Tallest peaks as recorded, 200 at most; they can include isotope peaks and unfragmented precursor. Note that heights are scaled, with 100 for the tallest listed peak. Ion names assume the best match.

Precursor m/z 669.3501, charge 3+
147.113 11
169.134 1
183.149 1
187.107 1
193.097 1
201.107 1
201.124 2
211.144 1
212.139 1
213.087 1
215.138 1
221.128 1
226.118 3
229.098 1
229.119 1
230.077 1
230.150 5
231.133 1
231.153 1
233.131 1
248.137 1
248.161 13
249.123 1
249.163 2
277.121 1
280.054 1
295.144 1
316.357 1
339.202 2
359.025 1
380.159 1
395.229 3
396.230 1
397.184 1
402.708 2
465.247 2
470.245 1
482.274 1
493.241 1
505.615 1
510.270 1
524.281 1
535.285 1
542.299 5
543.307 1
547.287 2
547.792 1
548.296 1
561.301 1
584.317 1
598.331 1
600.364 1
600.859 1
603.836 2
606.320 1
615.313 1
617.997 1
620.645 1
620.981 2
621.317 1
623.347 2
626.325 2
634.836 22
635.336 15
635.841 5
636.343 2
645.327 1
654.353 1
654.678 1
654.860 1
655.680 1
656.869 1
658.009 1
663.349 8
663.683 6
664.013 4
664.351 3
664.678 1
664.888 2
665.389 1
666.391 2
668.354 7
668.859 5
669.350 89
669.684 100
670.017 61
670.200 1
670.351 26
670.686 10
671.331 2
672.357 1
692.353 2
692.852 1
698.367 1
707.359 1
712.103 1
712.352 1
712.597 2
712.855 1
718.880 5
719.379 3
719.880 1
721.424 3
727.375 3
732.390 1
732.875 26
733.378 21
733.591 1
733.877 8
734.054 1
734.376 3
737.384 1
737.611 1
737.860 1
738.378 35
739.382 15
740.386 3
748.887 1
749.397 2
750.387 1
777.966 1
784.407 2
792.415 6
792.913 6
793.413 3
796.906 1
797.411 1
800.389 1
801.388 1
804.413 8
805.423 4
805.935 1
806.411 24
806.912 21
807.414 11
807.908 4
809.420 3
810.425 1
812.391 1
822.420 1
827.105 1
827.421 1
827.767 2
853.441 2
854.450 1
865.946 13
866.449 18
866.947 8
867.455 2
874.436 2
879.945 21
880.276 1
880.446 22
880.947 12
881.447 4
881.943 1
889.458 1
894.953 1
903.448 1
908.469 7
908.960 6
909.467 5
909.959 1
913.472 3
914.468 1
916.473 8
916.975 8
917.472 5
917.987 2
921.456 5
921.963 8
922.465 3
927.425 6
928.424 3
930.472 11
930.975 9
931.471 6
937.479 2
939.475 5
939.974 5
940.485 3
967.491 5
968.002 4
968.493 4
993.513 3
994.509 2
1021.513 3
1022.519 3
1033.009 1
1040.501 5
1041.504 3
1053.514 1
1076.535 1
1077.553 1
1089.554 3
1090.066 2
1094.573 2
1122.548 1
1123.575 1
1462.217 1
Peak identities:
147.113	y1
201.124	int. LD-CO
213.087	a2
221.128	int. FT-CO
229.119	int. LD
230.150	y2-H2O
231.133	y2-NH3
231.153	y2-H2O isotope
248.161	y2
249.123	int. FT
249.163	y2 isotope
277.121	int. EF
295.144	int. FF
380.159	b3-NH3
395.229	y3
396.230	y3 isotope
397.184	b3
482.274	a4
493.241	b4-NH3
510.270	b4
524.281	y4-H2O
535.285	y8++
542.299	y4
543.307	y4 isotope
547.287	b9++
547.792	b9++ isotope
548.296	b9++ 2nd isotope
603.836	b10++
606.320	b5-NH3
623.347	b5
626.325	y10-NH3++
634.836	y10++
635.336	y10++ isotope
635.841	y10++ 2nd isotope
636.343	y10++ 3rd isotope
663.349	precursor-H2O+++
663.683	precursor-H2O+++ isotope
664.013	precursor-H2O+++ 2nd isotope
664.351	precursor-H2O+++ 3rd isotope
669.350	precursor+++
669.684	precursor+++ isotope
670.017	precursor+++ 2nd isotope
670.351	precursor+++ 3rd isotope
671.331	y5
692.353	y11++
692.852	y11++ isotope
732.875	b12++
733.378	b12++ isotope
733.877	b12++ 2nd isotope
734.376	b12++ 3rd isotope
738.378	b6
739.382	b6 isotope
740.386	b6 2nd isotope
748.887	y12++
796.906	y13-NH3++
797.411	y13-NH3++ isotope
800.389	y6
806.411	b13++
806.912	b13++ isotope
807.414	b13++ 2nd isotope
807.908	b13++ 3rd isotope
809.420	b7
810.425	b7 isotope
879.945	b14++
880.446	b14++ isotope
880.947	b14++ 2nd isotope
881.447	b14++ 3rd isotope
913.472	y7
914.468	y7 isotope
921.456	b15-H2O++
921.963	b15-NH3++
922.465	b15-NH3++ isotope
930.472	b15++
930.975	b15++ isotope
931.471	b15++ 2nd isotope
937.479	b8
939.475	y15-NH3++
939.974	y15-NH3++ isotope
1076.535	b9-NH3
Hits:
- [Gln->pyro-Glu]-QERILDAQRLEEFFTK (prob. 0.99)
Formula: C90H140N24O28
Theoretical neutral mass: 2005.0269 Da
Precursor mass error: +0.8 ppm
Intensity explained: 72%
Cleavages seen: 13 of 15
Protein match: DNA endonuclease RBBP8 (RBBP8, Q99708)
Taxon: Homo sapiens
Precursor neutral mass: 2005.028 Da

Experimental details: The sample is from Homo sapiens. The sample: strain: U2OS; treatment: untreated; time: 0 h; extract: His10-SUMO-2 conjugate purification (denaturing). Digestion was done with trypsin. The experiment used HCD for fragmentation.